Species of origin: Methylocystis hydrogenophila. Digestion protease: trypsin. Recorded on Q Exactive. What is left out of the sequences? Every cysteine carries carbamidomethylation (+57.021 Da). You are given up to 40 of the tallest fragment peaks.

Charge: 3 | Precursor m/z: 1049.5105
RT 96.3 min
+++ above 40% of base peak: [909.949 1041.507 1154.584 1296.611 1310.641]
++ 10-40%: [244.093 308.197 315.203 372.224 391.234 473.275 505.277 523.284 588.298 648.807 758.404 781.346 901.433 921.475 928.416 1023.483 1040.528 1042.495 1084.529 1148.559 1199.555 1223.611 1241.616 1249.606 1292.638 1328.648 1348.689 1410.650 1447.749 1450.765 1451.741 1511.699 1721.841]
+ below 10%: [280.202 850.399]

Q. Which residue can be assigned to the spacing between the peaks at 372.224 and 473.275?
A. The gap is 101.051, which matches threonine (T), residue mass 101.048.

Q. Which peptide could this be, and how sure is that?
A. DAGATEVHFLISSPPITNPDYYGIDTPQK [firm]

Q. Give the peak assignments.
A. [(244.093, "b3"), (308.197, "internal PPI"), (372.224, "y3"), (473.275, "y4"), (523.284, "internal PPITN"), (588.298, "y5"), (648.807, "y11++"), (758.404, "y7"), (781.346, "b8"), (901.433, "y16-NH3++"), (909.949, "y16++"), (921.475, "y8"), (928.416, "b9"), (1023.483, "b10-H2O"), (1041.507, "b10"), (1084.529, "y9"), (1154.584, "b11"), (1199.555, "y10"), (1223.611, "b12-H2O"), (1241.616, "b12"), (1296.611, "y11"), (1310.641, "b13-H2O"), (1328.648, "b13"), (1410.650, "y12"), (1511.699, "y13"), (1721.841, "y15")]

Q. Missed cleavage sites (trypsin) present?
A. No missed sites.